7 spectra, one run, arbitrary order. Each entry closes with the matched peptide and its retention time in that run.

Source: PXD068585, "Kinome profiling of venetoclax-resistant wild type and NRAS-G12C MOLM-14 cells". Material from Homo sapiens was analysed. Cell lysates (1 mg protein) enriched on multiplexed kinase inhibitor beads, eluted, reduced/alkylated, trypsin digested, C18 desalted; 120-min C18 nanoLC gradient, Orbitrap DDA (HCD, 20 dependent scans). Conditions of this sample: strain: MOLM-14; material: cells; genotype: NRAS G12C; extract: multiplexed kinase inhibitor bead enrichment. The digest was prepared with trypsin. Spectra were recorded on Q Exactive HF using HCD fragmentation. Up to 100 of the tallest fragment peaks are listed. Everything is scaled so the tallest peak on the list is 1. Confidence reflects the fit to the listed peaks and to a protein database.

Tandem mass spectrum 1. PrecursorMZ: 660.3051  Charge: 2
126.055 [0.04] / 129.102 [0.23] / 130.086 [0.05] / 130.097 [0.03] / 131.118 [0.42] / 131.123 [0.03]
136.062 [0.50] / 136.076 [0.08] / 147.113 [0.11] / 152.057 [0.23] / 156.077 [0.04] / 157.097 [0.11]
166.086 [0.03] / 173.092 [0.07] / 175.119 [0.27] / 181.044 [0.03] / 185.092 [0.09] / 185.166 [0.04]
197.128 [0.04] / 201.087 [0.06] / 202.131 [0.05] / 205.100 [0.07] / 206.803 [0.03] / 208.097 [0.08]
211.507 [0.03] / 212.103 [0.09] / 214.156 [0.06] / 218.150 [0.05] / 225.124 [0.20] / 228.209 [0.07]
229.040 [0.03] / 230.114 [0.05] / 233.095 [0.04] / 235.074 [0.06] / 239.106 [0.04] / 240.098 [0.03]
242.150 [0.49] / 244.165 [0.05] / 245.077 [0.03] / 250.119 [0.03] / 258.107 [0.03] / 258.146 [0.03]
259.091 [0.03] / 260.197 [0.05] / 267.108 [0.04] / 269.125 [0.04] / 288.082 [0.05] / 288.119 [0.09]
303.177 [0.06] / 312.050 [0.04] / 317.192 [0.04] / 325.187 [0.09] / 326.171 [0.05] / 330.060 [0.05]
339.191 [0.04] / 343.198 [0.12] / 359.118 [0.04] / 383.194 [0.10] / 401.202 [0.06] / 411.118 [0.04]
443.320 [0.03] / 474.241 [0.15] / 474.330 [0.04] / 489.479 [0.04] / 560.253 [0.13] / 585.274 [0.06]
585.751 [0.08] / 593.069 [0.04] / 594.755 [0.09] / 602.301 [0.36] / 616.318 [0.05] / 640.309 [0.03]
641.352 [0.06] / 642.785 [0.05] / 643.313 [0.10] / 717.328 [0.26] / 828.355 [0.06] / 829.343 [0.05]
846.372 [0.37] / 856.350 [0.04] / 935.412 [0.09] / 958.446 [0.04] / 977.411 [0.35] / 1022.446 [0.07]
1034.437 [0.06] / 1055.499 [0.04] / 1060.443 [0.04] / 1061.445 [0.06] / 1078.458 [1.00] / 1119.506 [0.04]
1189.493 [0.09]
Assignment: LQTMEDQGNQR (0.99)
Matched peaks: {"1078.458": "y9", "242.150": "b2", "846.372": "b7", "602.301": "y5", "977.411": "y8", "175.119": "y1", "717.328": "y6", "225.124": "b2-NH3", "474.241": "b4", "343.198": "b3", "594.755": "y10-H2O++", "1189.493": "y10-NH3", "325.187": "b3-H2O", "212.103": "internal-QT-H2O", "205.100": "internal-TM-CO", "303.177": "y2", "585.274": "b5-H2O", "828.355": "b7-H2O", "214.156": "a2", "829.343": "b7-NH3", "230.114": "internal-QT", "326.171": "b3-NH3", "233.095": "internal-TM", "1060.443": "y9-H2O", "245.077": "internal-ED"}
Recorded at 26.9 min

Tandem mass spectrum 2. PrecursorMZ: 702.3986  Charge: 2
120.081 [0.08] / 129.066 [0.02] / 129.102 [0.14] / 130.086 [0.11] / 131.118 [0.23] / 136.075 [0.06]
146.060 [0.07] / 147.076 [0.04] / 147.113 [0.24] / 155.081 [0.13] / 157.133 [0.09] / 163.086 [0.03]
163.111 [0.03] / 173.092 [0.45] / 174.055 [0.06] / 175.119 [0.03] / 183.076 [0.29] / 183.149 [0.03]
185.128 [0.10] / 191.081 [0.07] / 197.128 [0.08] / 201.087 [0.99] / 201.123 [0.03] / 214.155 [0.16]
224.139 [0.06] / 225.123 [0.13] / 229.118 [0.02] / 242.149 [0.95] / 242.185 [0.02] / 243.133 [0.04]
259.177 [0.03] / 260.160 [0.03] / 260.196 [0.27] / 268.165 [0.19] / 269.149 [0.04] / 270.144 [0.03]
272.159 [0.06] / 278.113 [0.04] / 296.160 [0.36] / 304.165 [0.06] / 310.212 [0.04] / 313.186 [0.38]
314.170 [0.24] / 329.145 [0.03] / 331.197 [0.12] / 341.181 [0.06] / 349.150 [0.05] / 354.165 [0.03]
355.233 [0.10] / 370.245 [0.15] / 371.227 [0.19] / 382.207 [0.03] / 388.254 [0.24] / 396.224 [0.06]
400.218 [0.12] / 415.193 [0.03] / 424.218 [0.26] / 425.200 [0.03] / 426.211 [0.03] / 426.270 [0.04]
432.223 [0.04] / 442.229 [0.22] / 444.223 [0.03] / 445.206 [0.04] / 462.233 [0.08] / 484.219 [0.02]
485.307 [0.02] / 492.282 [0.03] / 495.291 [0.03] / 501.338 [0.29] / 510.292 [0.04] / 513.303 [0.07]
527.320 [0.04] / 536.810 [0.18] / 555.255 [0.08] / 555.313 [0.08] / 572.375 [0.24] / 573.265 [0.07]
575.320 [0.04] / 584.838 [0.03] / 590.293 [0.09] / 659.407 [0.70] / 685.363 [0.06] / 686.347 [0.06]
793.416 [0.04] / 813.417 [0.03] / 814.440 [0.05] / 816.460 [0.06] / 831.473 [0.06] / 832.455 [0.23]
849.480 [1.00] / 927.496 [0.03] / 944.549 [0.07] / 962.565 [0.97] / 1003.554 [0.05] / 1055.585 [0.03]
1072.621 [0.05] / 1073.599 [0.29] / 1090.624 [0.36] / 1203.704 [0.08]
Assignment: EALQLW(kyn)SALQLK (0.90)
Matched peaks: {"849.480": "y7", "201.087": "b2", "962.565": "y8", "242.149": "internal-LQ", "659.407": "y6", "173.092": "a2", "313.186": "internal-ALQ", "1090.624": "y9", "296.160": "b3-H2O", "501.338": "y4", "183.076": "b2-H2O", "1073.599": "y9-NH3", "260.196": "y2", "424.218": "b4-H2O", "314.170": "b3", "147.113": "y1", "572.375": "y5", "388.254": "y3", "832.455": "y7-NH3", "442.229": "b4", "371.227": "y3-NH3", "536.810": "y9-H2O++", "214.155": "internal-LQ-CO", "370.245": "y3-H2O", "129.102": "y1-H2O", "400.218": "internal-SALQ", "130.086": "y1-NH3", "355.233": "internal-LQL", "185.128": "internal-AL", "157.133": "internal-AL-CO", "462.233": "internal-LW(kyn)SA", "1203.704": "y10", "555.313": "b5", "944.549": "y8-H2O", "304.165": "internal-LW(kyn)", "831.473": "y7-H2O", "272.159": "internal-SAL", "349.150": "internal-W(kyn)SA", "1072.621": "y9-H2O", "432.223": "internal-QLW(kyn)", "527.320": "a5", "426.270": "internal-ALQL", "278.113": "internal-W(kyn)S", "425.200": "b4-NH3", "242.185": "y2-H2O"}
Recorded at 119.4 min

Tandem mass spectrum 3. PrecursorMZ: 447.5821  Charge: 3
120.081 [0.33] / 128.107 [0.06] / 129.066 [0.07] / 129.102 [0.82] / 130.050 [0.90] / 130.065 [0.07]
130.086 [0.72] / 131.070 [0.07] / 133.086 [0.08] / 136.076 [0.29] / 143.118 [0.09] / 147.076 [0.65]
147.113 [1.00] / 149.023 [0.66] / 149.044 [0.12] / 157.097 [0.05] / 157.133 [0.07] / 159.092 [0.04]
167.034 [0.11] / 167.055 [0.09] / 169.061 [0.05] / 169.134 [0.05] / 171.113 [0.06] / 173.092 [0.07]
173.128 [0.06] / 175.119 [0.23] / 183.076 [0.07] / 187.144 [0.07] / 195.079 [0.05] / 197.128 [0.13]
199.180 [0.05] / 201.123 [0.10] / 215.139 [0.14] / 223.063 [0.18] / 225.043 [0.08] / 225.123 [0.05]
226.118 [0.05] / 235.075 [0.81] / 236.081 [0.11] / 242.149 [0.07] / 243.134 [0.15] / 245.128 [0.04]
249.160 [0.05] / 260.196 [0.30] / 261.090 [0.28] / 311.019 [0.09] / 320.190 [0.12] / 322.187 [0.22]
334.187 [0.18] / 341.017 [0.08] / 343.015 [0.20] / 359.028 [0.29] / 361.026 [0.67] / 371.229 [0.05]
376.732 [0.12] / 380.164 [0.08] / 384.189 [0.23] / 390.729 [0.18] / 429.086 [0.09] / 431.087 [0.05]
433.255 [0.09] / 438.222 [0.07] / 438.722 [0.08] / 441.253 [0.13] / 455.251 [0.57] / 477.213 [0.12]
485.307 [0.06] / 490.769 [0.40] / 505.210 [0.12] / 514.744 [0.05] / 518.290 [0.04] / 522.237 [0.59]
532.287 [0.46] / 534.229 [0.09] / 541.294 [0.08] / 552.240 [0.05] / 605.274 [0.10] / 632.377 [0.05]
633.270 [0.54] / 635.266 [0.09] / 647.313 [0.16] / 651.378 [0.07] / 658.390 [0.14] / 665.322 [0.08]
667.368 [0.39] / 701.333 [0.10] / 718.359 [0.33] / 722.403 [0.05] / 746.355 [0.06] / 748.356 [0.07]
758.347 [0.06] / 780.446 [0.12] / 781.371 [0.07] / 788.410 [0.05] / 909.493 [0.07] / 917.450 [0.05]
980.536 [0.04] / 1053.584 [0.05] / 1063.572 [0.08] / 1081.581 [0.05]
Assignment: YLRPHLEATLQ (0.99)
Matched peaks: {"130.050": "y1-NH3", "147.076": "y1", "455.251": "b7++", "532.287": "b9-H2O++", "490.769": "b8++", "667.368": "b5", "136.076": "Y immonium", "334.187": "b5++", "390.729": "b6++", "243.134": "y2-NH3", "780.446": "b6", "433.255": "b3", "1063.572": "b9-H2O", "541.294": "b9++", "129.066": "y1-H2O", "909.493": "b7", "242.149": "y2-H2O", "1081.581": "b9", "249.160": "a2", "1053.584": "a9", "980.536": "b8"}
Recorded at 68.7 min

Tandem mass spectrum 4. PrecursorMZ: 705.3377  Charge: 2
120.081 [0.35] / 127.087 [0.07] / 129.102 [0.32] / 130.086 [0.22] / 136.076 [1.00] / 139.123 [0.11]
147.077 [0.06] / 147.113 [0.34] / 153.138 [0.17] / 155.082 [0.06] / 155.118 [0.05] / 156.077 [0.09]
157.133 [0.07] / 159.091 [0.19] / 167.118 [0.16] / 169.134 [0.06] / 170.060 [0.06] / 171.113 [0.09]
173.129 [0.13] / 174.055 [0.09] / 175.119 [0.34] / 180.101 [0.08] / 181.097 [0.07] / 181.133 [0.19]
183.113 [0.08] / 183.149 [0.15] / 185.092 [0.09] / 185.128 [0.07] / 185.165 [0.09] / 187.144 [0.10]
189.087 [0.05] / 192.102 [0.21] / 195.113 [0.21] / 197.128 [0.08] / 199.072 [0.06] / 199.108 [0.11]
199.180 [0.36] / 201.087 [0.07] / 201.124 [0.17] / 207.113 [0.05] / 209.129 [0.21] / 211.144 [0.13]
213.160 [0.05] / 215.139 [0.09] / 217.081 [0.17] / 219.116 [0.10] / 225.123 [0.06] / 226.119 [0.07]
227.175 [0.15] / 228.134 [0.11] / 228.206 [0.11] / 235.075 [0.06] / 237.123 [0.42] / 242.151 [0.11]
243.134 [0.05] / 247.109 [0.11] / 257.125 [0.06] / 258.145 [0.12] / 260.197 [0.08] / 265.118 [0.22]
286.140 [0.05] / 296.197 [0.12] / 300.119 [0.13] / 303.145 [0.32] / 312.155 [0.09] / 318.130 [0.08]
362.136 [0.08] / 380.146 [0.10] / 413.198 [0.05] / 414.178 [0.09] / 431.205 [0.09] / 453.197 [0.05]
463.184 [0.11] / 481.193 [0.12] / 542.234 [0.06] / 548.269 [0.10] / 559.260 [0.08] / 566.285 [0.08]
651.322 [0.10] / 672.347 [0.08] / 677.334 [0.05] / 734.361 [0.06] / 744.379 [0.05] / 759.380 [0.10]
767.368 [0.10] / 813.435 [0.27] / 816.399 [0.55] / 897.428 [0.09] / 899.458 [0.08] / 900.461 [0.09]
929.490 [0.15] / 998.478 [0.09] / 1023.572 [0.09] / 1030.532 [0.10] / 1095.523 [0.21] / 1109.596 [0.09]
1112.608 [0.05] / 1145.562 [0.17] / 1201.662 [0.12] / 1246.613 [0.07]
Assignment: YTDTLGSIQQHF (0.99)
Matched peaks: {"136.076": "Y immonium", "816.399": "y7", "237.123": "a2", "120.081": "F immonium", "303.145": "y2", "265.118": "b2", "1145.562": "y10", "929.490": "y8", "300.119": "internal-TDT-H2O", "258.145": "internal-LGS", "481.193": "b4", "463.184": "b4-H2O", "247.109": "b2-H2O", "380.146": "b3", "759.380": "y6", "1030.532": "y9", "414.178": "y3-NH3", "431.205": "y3", "559.260": "y4", "362.136": "b3-H2O", "672.347": "y5", "318.130": "internal-TDT", "1246.613": "y11", "542.234": "y4-NH3", "453.197": "a4"}
Recorded at 95.1 min

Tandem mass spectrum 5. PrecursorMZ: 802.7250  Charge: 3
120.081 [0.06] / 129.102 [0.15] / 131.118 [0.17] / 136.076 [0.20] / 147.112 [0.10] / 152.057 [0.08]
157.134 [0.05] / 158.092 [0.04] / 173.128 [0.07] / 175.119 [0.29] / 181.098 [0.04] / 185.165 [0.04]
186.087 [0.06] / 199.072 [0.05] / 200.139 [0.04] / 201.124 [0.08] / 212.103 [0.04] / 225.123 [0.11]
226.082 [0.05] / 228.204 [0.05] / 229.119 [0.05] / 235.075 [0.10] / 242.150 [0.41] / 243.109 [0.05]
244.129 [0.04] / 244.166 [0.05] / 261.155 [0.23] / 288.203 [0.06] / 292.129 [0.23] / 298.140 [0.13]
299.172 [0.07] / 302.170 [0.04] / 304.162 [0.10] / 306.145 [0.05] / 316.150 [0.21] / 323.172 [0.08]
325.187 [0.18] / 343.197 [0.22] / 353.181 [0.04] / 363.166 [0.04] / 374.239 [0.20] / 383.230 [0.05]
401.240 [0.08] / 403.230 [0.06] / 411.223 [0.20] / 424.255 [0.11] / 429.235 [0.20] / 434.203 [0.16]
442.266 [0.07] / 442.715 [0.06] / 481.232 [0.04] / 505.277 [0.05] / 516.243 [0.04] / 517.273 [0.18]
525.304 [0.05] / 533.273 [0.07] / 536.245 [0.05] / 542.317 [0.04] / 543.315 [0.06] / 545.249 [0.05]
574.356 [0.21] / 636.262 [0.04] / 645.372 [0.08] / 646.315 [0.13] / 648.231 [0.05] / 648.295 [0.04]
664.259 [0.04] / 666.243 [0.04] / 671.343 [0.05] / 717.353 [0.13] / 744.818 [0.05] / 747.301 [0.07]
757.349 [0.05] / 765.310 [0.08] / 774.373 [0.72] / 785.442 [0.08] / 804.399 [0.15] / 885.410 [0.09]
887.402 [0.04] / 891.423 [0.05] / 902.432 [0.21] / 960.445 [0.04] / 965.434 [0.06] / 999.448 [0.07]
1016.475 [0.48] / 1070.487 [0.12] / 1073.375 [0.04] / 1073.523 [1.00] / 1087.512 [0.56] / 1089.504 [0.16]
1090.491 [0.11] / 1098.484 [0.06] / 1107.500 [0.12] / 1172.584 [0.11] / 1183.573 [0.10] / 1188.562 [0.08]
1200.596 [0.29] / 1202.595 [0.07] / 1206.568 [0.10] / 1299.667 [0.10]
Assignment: LQTVTGSGM(ox)SEVIANQGAENVER (0.99)
Matched peaks: {"774.373": "y7", "1087.512": "y10", "1016.475": "y9", "242.150": "b2", "175.119": "y1", "1200.596": "y11", "343.197": "b3", "316.150": "internal-SEV", "902.432": "y8", "429.235": "internal-SEVI", "517.273": "y4", "325.187": "b3-H2O", "298.140": "internal-SEV-H2O", "646.315": "y5", "717.353": "y6", "1070.487": "y10-NH3", "1107.500": "b11", "225.123": "b2-NH3", "424.255": "b4-H2O", "304.162": "y2", "1299.667": "y12", "1206.568": "b12", "1183.573": "y11-NH3", "235.075": "internal-M(ox)S", "885.410": "y8-NH3", "201.124": "internal-TV", "1188.562": "b12-H2O", "442.266": "b4", "173.128": "internal-TV-CO", "999.448": "y9-NH3", "299.172": "internal-IAN", "186.087": "internal-AN", "403.230": "y3", "543.315": "b5", "442.715": "y8-H2O++", "891.423": "b9", "525.304": "b5-H2O", "243.109": "internal-NQ", "229.119": "internal-EV", "757.349": "y7-NH3", "960.445": "b10-H2O", "302.170": "internal-TVT", "158.092": "y1-NH3"}
Recorded at 73.5 min

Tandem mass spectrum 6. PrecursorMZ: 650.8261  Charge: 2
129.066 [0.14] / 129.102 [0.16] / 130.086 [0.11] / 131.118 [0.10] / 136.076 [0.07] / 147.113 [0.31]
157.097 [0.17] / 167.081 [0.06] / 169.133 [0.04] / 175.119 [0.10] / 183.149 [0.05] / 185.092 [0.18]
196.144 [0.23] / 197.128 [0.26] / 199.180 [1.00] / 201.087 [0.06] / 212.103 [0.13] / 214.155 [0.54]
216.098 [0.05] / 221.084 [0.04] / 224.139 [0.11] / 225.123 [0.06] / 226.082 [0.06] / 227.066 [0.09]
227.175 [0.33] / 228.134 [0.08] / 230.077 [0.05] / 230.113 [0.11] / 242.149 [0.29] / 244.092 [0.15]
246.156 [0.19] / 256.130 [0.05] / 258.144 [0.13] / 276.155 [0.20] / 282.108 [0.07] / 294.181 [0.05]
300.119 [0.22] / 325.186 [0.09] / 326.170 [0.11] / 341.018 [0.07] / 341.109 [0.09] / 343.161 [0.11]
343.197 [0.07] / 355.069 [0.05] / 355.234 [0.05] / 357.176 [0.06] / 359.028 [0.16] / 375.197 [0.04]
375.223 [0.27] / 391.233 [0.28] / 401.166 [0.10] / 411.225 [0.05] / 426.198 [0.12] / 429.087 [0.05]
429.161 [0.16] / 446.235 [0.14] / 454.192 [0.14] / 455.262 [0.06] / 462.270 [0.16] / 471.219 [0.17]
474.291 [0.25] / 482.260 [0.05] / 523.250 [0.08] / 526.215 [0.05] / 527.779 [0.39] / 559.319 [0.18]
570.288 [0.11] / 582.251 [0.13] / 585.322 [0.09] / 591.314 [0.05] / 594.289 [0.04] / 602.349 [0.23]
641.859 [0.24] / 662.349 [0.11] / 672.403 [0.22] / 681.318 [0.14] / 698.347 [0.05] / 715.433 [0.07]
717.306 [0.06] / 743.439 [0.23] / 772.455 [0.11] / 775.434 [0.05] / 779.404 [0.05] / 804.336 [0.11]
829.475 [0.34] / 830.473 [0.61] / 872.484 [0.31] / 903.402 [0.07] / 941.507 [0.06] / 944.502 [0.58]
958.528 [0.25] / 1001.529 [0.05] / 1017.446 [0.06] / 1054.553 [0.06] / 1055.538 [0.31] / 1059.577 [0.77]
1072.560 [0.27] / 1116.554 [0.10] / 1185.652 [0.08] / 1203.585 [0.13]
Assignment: PSDEPIAEAPFK (0.99)
Matched peaks: {"872.484": "y8", "147.113": "y1", "391.233": "y3", "300.119": "b3", "185.092": "b2", "157.097": "a2", "429.161": "b4", "462.270": "y4", "129.102": "y1-H2O", "1203.585": "y11", "130.086": "y1-NH3", "662.349": "y6", "1116.554": "y10", "401.166": "a4", "282.108": "b3-H2O", "167.081": "b2-H2O", "526.215": "b5", "1001.529": "y9", "294.181": "y2", "591.314": "y5", "775.434": "y7"}
Recorded at 75.7 min

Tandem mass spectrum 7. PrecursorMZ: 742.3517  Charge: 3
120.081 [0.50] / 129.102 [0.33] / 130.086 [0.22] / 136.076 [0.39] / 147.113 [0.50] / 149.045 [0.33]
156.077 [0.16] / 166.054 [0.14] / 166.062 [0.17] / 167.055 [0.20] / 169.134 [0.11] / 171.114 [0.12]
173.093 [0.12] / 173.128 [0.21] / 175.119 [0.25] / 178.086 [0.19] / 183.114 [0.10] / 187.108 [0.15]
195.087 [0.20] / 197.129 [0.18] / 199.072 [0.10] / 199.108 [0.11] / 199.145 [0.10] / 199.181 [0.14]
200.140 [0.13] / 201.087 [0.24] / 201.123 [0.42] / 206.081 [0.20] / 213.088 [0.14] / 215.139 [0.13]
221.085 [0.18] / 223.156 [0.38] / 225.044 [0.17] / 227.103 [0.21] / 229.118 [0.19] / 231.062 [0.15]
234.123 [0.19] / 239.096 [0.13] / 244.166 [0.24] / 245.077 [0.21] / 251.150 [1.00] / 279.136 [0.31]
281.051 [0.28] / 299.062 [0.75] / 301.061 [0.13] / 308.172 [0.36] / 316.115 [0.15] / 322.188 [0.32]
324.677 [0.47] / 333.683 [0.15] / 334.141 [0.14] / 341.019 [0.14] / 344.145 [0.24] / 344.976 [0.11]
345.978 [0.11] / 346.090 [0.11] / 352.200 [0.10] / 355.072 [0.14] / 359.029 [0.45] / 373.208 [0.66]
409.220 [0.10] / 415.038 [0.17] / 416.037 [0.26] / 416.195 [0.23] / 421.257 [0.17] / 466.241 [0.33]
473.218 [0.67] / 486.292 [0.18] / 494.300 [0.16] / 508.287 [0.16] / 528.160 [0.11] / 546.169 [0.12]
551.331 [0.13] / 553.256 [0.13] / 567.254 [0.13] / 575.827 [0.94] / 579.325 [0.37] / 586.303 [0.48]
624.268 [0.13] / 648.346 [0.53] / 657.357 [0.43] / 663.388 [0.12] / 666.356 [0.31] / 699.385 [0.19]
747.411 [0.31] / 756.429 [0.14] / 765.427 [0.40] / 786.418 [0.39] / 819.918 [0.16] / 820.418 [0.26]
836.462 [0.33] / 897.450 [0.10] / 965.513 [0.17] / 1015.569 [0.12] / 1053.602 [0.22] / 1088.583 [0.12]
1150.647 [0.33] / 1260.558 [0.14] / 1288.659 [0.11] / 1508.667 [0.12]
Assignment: HISQISVAEDDDESLLGHLM(ox) (0.99)
Matched peaks: {"251.150": "b2", "473.218": "y4", "648.346": "b6-H2O", "586.303": "y5", "324.677": "b6-H2O++", "765.427": "b7", "786.418": "y7", "223.156": "a2", "579.325": "b5", "308.172": "internal-LGH", "836.462": "b8", "466.241": "b4", "666.356": "b6", "747.411": "b7-H2O", "279.136": "y2", "416.195": "y3", "699.385": "y6", "421.257": "internal-LLGH", "965.513": "b9", "333.683": "b6++", "316.115": "internal-AED", "166.054": "y1", "215.139": "y2-CH4SO", "551.331": "a5", "346.090": "internal-DDD", "897.450": "y8-H2O", "352.200": "y3-CH4SO", "409.220": "y4-CH4SO"}
Recorded at 108.9 min